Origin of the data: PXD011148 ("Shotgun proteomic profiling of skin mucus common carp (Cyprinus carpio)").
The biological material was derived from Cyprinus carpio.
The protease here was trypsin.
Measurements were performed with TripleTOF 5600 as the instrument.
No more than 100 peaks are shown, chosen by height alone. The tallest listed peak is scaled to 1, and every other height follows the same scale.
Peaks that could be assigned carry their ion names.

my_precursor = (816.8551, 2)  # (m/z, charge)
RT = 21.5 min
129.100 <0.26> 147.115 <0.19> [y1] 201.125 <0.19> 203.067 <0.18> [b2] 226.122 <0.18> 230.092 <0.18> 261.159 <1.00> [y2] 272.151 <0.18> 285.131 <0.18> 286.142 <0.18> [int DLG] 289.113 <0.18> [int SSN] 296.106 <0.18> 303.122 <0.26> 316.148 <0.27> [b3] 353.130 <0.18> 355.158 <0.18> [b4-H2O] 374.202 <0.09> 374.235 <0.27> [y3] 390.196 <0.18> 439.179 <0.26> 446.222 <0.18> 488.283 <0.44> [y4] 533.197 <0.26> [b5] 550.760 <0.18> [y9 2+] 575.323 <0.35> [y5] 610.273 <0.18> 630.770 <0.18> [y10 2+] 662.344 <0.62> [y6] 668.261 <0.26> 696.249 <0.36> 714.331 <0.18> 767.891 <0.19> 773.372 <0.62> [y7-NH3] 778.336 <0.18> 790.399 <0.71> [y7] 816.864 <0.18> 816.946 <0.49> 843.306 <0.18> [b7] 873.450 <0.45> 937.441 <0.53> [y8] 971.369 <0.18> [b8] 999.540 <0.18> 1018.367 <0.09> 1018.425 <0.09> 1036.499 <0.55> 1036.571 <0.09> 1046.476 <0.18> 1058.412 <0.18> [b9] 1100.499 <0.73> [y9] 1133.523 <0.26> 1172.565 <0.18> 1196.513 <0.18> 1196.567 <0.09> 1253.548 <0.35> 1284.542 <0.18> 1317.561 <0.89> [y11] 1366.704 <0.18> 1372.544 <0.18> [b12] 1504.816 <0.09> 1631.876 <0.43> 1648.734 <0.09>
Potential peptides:
1. SDLGC(+57.02)YM(+15.99)QSSNLNK - almost certain, 99%
Mods: carbamidomethylation on C5 and oxidation on M7 | Chemical formula: C65H105N19O26S2